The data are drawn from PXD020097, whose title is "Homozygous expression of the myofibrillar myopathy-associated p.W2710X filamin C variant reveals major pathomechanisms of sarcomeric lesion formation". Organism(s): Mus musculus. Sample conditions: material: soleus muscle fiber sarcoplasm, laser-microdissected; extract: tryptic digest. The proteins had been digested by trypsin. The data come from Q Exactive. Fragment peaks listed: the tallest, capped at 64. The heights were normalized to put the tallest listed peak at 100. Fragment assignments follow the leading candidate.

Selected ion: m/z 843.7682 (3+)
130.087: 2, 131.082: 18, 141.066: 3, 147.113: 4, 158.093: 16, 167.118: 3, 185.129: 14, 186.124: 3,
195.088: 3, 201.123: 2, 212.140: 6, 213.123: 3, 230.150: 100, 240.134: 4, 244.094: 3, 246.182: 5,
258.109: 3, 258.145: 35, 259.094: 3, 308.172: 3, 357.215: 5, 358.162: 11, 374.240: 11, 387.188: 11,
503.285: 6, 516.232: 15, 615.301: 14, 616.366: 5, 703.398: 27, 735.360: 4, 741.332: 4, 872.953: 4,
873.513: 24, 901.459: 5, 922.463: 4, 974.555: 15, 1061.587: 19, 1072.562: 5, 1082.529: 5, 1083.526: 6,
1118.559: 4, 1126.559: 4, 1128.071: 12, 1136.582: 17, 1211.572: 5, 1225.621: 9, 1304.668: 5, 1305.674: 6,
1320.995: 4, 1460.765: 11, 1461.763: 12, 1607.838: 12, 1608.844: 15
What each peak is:
130.087	y1-NH3
131.082	a1
147.113	y1
195.088	internal-GH
201.123	internal-LS
230.150	a2
240.134	b2-H2O
244.094	internal-NE
246.182	y2
258.109	internal-EQ
258.145	b2
259.094	internal-EE
308.172	internal-LGH
357.215	y3-NH3
358.162	internal-VEE
374.240	y3
387.188	b3
503.285	y4
516.232	b4
615.301	b5
616.366	y5
703.398	y6
872.953	y16++
873.513	y8
901.459	y17++
922.463	b8
974.555	y9
1061.587	y10
1126.559	b10
1128.071	y21-NH3++
1136.582	y21++
1225.621	b11
1304.668	y12
1305.674	y12 iso1
1460.765	y14
1461.763	y14 iso1
1607.838	y15
1608.844	y15 iso1
Candidate: (cam)-TVEEVLGHFGVNESTGLSLEQVK
Reliability: 0.75
Close rivals: nothing close